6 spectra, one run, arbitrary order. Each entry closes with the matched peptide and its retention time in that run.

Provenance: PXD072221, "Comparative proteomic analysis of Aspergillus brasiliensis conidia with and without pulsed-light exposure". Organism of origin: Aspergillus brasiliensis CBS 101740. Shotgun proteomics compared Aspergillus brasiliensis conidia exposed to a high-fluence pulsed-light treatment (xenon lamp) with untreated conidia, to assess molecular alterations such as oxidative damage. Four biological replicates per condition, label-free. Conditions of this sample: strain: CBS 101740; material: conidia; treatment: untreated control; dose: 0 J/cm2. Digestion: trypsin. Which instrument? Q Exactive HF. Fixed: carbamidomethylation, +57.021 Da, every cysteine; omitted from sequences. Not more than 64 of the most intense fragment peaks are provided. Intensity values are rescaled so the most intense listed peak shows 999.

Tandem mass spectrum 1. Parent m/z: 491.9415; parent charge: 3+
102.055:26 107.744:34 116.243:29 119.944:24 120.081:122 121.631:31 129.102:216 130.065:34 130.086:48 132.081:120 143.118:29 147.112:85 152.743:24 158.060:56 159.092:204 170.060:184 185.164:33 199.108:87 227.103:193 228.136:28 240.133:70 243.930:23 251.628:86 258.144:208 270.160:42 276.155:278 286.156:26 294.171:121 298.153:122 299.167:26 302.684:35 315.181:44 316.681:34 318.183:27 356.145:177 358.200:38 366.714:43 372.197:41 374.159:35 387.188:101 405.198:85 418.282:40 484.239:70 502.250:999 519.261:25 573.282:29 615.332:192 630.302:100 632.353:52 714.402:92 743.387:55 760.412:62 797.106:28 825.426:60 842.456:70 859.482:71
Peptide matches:
  WKFGIQVIPEEK (0.99)
Assignments:
- 102.06: E immonium
- 120.08: F immonium
- 129.10: y1-H2O
- 130.09: y1-NH3
- 147.11: y1
- 159.09: W immonium
- 199.11: int(PE-CO)
- 227.10: int(PE)
- 228.14: int(QV)
- 251.63: y4(2+)
- 258.14: y2-H2O
- 276.16: y2
- 298.15: b2-NH3
- 299.17: y5-H2O(2+)
- 315.18: b2
- 316.68: b5(2+)
- 318.18: int(FGI)
- 356.15: int(PEE)
- 372.20: b6-NH3(2+)
- 387.19: y3-H2O
- 405.20: y3
- 484.24: y4-H2O
- 502.25: y4
- 615.33: y5
- 632.35: b5
- 714.40: y6
- 743.39: b6-NH3
- 760.41: b6
- 825.43: y7-NH3
- 842.46: y7
- 859.48: b7
Eluted at 57.3 min

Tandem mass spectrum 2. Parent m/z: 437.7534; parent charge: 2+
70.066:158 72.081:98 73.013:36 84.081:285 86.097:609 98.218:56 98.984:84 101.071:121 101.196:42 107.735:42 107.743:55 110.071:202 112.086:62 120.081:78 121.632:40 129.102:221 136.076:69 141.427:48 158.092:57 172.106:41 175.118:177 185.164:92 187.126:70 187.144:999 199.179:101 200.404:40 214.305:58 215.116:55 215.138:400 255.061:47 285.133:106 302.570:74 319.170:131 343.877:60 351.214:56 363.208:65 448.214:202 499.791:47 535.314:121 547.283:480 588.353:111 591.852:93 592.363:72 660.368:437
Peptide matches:
  TLIVESGR (0.99)
Assignments:
- 72.08: V immonium
- 86.10: L/I immonium
- 112.09: R-NH3 immonium
- 158.09: y1-NH3
- 175.12: y1
- 187.14: a2
- 215.12: y2-NH3
- 215.14: b2
- 319.17: y3
- 448.21: y4
- 547.28: y5
- 660.37: y6
Eluted at 22.0 min

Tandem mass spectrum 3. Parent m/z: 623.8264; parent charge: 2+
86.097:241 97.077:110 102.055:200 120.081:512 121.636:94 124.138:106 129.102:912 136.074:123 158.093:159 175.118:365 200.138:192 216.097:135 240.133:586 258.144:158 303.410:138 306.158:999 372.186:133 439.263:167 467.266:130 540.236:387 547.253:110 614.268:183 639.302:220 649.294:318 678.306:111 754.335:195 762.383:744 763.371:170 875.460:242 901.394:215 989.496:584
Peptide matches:
  EKNILEVDMR (0.99)
Assignments:
- 86.10: L/I immonium
- 102.06: a1
- 158.09: y1-NH3
- 175.12: y1
- 240.13: b2-H2O
- 258.14: b2
- 306.16: y2
- 372.19: b3
- 649.29: y5
- 762.38: y6
- 875.46: y7
- 989.50: y8
Eluted at 36.8 min

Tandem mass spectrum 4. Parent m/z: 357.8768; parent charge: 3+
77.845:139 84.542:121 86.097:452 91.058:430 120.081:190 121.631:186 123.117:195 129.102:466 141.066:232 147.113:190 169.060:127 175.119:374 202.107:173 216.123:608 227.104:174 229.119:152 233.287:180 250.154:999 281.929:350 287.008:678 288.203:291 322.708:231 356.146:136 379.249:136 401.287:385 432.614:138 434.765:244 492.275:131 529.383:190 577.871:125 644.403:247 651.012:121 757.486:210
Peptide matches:
  ANELDKLLR (0.99)
Assignments:
- 86.10: L/I immonium
- 169.06: b2-NH3
- 175.12: y1
- 288.20: y2
- 322.71: y5(2+)
- 379.25: y6(2+)
- 401.29: y3
- 434.77: y7-H2O(2+)
- 492.28: y8-NH3(2+)
- 529.38: y4
- 644.40: y5
- 757.49: y6
Eluted at 40.0 min

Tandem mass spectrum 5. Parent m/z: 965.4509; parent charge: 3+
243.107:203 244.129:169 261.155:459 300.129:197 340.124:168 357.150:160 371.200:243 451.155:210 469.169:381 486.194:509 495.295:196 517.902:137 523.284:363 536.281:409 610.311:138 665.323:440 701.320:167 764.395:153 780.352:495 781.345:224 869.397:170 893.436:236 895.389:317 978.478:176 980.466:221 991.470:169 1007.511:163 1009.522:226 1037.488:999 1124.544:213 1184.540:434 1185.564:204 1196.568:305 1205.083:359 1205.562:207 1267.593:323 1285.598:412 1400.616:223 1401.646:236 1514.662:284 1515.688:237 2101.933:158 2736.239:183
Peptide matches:
  NAGGGEPPSGALSTAINDTFGSLDEFQNK (0.99)
Assignments:
- 243.11: b3
- 244.13: y2-NH3
- 261.16: y2
- 300.13: b4
- 340.12: b5-NH3
- 357.15: b5
- 371.20: y3-H2O
- 469.17: b6-NH3
- 486.19: b6
- 523.28: int(PPSGAL)
- 536.28: y4
- 665.32: y5
- 780.35: y6
- 893.44: y7
- 895.39: b11
- 980.47: y8
- 991.47: y18-H2O(2+)
- 1037.49: y9
- 1184.54: y10
- 1196.57: b14
- 1205.08: y23(2+)
- 1267.59: b15
- 1285.60: y11
- 1400.62: y12
- 1514.66: y13
Eluted at 83.2 min

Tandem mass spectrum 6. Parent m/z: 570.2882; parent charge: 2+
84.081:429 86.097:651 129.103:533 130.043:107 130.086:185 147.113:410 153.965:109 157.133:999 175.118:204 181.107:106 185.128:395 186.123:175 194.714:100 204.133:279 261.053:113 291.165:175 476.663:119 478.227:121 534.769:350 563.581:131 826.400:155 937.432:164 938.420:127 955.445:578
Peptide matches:
  ALEDRYTSGK (0.99)
Assignments:
- 84.08: K-NH3 immonium
- 86.10: L/I immonium
- 129.10: y1-H2O
- 130.09: y1-NH3
- 147.11: y1
- 157.13: a2
- 185.13: b2
- 186.12: y2-H2O
- 204.13: y2
- 291.17: y3
- 478.23: y8(2+)
- 534.77: y9(2+)
- 826.40: y7
- 937.43: y8-H2O
- 938.42: y8-NH3
- 955.45: y8
Eluted at 10.7 min